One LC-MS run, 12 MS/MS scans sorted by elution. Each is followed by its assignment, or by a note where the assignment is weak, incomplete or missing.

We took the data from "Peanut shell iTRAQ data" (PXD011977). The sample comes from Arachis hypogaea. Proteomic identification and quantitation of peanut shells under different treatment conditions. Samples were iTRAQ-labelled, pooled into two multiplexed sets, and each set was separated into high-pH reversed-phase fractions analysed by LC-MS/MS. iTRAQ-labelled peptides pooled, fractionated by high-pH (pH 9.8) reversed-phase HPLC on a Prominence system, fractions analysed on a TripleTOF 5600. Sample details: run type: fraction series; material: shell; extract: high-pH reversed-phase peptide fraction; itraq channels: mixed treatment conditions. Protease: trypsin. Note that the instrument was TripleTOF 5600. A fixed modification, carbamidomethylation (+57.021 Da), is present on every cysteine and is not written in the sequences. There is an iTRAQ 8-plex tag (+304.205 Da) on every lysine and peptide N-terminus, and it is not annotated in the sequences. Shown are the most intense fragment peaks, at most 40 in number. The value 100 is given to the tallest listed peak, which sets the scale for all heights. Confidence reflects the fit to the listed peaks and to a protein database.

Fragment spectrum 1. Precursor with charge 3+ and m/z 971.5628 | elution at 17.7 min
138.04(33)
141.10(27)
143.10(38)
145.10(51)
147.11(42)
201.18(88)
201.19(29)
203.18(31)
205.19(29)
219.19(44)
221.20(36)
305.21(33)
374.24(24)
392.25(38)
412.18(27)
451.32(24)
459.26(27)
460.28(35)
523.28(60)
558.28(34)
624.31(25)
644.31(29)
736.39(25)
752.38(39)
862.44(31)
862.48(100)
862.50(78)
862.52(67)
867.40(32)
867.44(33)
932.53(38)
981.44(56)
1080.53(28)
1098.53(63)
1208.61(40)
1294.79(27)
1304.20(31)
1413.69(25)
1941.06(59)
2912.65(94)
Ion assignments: 451.32 y1 +K, 862.50 y5, 1294.79 y6 +K, 392.25 b1 +S, 523.28 b2 +M, 752.38 b4 +TQ, 981.44 b6 +NN[Deamidated], 1080.53 b7 +V, 1208.61 b9 +GA, 2912.65 p, 412.18 internal-PGEQ
Top candidate: SMTQNN[Deamidated]VGALVVVKPGEQK
Confidence: 50%
Alternative assignments: SMTQN[Deamidated]NVGALVVVKPGEQK 35%; SMTQNNVGALVVVKPGEQK picked at isotope +1 10%

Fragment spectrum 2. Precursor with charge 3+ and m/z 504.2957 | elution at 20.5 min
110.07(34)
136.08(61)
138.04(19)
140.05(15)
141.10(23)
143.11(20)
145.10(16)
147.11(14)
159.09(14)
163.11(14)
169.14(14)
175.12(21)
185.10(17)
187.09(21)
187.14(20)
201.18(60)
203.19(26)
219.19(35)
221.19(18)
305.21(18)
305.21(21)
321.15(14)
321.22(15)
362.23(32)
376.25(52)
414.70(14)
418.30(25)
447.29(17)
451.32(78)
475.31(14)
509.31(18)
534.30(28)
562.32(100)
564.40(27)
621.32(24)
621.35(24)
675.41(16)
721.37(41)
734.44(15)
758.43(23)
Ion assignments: 175.12 y1 +R, 534.30 y4 +PVY, 621.35 y5 +S, 734.44 y6 +I, 376.25 b1 +A, 447.29 b2 +A, 562.32 b3 +D, 675.41 b4 +L, 321.15 y2-NH3, 758.43 b5-H2O, 136.08 imm. Y
Top candidate: AADLTISPVYR picked at isotope +1
Confidence: 99%
Alternative assignments: none found
Formula: C61[13C]7H112N17[15N]O20
Explained intensity: 34%
Bonds covered: 8 of 10

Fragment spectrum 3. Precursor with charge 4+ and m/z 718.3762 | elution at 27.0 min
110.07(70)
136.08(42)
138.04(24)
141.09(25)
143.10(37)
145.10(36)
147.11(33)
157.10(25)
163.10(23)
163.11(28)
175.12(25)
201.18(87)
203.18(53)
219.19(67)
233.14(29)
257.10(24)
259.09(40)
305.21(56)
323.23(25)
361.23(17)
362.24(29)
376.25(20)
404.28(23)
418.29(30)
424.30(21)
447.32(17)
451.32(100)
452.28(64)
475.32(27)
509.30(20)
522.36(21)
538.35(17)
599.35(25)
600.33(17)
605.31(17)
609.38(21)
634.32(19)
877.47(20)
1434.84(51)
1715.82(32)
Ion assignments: 451.32 y1 +K, 522.36 y2 +A, 877.47 y13 2+, 452.28 b1 +F, 599.35 b2 +F, 1715.82 b12, 110.07 imm. H, 305.21 cleaved tag
Top candidate: FFPSEFGNDVDRVHAVEPAK picked at isotope +1
Confidence: 45%
Alternative assignments: FFPSEFGN[Deamidated]DVDRVHAVEPAK 20%
The 1 Da shift has two readings: isotope or deamidation.

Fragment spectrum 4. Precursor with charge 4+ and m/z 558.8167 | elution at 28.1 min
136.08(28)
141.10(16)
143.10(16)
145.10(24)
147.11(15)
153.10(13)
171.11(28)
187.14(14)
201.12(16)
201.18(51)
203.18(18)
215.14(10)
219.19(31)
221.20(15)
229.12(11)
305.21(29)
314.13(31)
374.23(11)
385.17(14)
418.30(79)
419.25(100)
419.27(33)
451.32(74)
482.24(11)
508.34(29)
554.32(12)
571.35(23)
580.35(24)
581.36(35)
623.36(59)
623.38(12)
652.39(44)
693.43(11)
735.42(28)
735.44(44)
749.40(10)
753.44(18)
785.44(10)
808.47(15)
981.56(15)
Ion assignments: 451.32 y1 +K, 508.34 y2 +G, 623.36 y3 +N[Deamidated], 808.47 y13 2+, 419.25 b1 +N, 785.44 b5, 554.32 p-H2O 4+, 314.13 internal-PTD, 385.17 internal-APTD, 305.21 cleaved tag
Top candidate: NPTPAPTDALTLLN[Deamidated]GK
Confidence: 75%
Alternative assignments: none found

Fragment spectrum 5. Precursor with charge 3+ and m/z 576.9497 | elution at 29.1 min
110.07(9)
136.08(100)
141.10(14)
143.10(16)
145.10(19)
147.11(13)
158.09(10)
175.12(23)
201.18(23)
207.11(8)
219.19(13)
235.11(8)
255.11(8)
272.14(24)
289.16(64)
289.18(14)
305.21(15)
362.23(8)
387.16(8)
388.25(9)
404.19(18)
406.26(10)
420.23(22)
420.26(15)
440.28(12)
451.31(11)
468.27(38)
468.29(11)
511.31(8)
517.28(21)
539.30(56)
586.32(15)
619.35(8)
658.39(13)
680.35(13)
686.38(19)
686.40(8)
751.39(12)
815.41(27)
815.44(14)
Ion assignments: 175.12 y1 +R, 289.16 y2 +N, 404.19 y3 +N[Deamidated], 517.28 y4 +L, 468.27 b1 +Y, 539.30 b2 +A, 686.38 b3 +F, 815.41 b4 +E, 158.09 y1-NH3, 272.14 y2-NH3, 387.16 y3-NH3, 440.28 a1, 511.31 a2, 658.39 a3, 136.08 imm. Y, 305.21 cleaved tag
Top candidate: YAFEYAYLN[Deamidated]NR
Confidence: 98%
Alternative assignments: none found
Formula: C74[13C]7H113N18[15N]O23
Explained intensity: 60%
Bonds covered: 8 of 10

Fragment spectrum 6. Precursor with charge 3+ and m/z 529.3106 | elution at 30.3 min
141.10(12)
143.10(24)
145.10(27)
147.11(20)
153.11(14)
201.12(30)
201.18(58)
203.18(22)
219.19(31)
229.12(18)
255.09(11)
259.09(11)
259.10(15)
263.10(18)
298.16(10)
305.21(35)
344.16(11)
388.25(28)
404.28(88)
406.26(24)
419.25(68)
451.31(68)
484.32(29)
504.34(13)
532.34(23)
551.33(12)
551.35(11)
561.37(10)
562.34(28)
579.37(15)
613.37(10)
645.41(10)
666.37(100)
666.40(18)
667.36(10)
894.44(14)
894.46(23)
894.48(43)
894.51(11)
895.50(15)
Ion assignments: 484.32 y4, 613.37 y5 +E, 406.26 b1 +T
Top candidate: TPLENLEPVLR picked at isotope +1
Confidence: 40%
Alternative assignments: TPLEN[Deamidated]LEPVLR 10%
The 1 Da shift has two readings: isotope or deamidation.

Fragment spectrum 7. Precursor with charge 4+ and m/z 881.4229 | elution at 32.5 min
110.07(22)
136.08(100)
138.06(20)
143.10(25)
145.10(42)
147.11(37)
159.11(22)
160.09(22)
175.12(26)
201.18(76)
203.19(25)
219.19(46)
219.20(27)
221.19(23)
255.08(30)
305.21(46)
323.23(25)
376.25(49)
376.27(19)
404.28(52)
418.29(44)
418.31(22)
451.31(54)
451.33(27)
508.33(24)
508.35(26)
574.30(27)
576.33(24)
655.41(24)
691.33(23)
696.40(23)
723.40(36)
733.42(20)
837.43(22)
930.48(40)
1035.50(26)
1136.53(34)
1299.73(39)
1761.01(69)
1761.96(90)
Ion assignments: 508.33 y2 +GK, 655.41 y3 +F, 1299.73 y9, 404.28 b1 +V, 576.33 b3 +GD, 723.40 b4 +F, 837.43 b5 +N, 1035.50 b7-H2O, 1136.53 b8-H2O, 110.07 imm. H, 136.08 imm. Y
Top candidate: VGDFNESTYYM[Oxidation]EGNTGHPVFETAFGK picked at isotope +1
Confidence: 65%
Alternative assignments: VGDFNESTYYM[Oxidation]EGN[Deamidated]TGHPVFETAFGK 15%; VGDFNESTYYMEGNTGH[Oxidation]PVFETAFGK picked at isotope +1 10%

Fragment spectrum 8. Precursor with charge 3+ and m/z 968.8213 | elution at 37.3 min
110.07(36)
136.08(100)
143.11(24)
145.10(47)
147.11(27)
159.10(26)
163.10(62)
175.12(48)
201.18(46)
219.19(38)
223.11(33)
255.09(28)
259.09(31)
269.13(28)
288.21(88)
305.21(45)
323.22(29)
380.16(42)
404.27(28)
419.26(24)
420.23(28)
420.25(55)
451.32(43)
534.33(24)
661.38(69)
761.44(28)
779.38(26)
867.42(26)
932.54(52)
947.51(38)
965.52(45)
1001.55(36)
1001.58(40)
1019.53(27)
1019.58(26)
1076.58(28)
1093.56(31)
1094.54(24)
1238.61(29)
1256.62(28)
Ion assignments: 175.12 y1 +R, 288.21 y2 +L, 965.52 y8, 1093.56 y9 +Q, 1256.62 y10 +Y, 419.26 b1 +N, 1001.55 b7, 947.51 y8-H2O, 1238.61 y10-H2O, 136.08 imm. Y, 305.21 cleaved tag
Top candidate: NLQ[Ammonia-loss]VTASYPDGQSYQVSYNVDLR
Confidence: 30%
Alternative assignments: none found

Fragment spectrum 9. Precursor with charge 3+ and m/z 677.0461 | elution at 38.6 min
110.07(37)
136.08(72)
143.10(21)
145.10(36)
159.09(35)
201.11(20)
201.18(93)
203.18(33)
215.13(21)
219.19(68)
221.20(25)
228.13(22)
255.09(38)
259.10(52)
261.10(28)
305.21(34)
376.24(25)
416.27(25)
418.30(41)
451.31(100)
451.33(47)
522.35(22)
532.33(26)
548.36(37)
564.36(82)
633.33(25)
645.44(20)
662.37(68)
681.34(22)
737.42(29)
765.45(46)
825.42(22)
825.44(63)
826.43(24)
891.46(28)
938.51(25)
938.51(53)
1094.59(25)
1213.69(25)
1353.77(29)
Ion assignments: 451.31 y1 +K, 564.36 y2 +P[Oxidation], 765.45 y4 +SN, 662.37 b3 +ELD, 825.42 b4 +Y, 938.51 b5 +L, 1094.59 b7 +VG, 228.13 internal-VGA, 136.08 imm. Y, 305.21 cleaved tag
Top candidate: ELDYLVGAVSNP[Oxidation]K
Confidence: 70%
Alternative assignments: none found

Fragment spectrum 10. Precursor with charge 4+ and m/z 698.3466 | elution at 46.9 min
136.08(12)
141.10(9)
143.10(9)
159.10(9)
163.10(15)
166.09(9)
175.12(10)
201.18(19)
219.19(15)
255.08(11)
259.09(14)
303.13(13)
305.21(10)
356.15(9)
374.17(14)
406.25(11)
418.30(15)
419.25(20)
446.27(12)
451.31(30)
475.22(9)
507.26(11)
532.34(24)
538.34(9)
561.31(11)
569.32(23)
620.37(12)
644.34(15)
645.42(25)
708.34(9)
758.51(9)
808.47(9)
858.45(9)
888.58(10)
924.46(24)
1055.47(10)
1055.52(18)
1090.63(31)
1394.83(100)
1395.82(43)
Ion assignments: 175.12 y1 +R, 446.27 y4 +SIA, 561.31 y5 +N[Deamidated], 708.34 y6 +M[Oxidation], 569.32 b2 +TY, 924.46 b5 +PEE, 1055.52 b6 +M, 644.34 y6-CH4SO, 136.08 imm. Y, 305.21 cleaved tag
Top candidate: TYPEEMIQTGISTIDVM[Oxidation]N[Deamidated]SIAR
Confidence: 90%
Alternative assignments: none found
Formula: C112[13C]7H196N29[15N]O42S2
Explained intensity: 21%
Bonds covered: 7 of 21

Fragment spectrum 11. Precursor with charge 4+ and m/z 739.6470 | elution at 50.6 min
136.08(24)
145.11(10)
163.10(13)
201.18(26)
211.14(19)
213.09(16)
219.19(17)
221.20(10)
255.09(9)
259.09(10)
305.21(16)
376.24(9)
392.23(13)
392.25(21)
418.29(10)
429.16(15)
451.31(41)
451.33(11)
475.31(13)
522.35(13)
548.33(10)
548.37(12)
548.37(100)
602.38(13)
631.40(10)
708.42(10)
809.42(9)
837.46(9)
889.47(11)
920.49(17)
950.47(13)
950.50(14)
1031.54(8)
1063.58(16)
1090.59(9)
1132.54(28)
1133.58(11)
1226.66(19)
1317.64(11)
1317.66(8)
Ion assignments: 522.35 y2 +AK, 708.42 y4 +N[Deamidated]A, 920.49 y6 +PD, 950.50 b6, 1063.58 b7 +L, 1226.66 b8 +Y, 1031.54 y7-H2O, 136.08 imm. Y
Top candidate: TMLGENLYPLVEQLEPDN[Deamidated]AAK picked at isotope +1
Confidence: 80%
Alternative assignments: none found

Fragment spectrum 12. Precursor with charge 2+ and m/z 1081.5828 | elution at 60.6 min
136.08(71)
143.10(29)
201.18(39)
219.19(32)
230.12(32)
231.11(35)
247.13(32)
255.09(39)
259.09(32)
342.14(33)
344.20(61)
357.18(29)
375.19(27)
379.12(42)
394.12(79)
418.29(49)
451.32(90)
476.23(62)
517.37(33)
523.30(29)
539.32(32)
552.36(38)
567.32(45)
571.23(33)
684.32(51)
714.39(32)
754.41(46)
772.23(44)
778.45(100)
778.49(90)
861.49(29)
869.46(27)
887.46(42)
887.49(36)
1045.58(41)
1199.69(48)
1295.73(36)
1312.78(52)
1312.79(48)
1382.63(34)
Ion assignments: 418.29 b1 +I, 517.37 b2 +V, 778.49 b4 +FN, 1199.69 b8, 1312.79 b9 +I
Top candidate: IVFNPPINISSTMEFF picked at isotope +2
Confidence: 55%
Alternative assignments: none found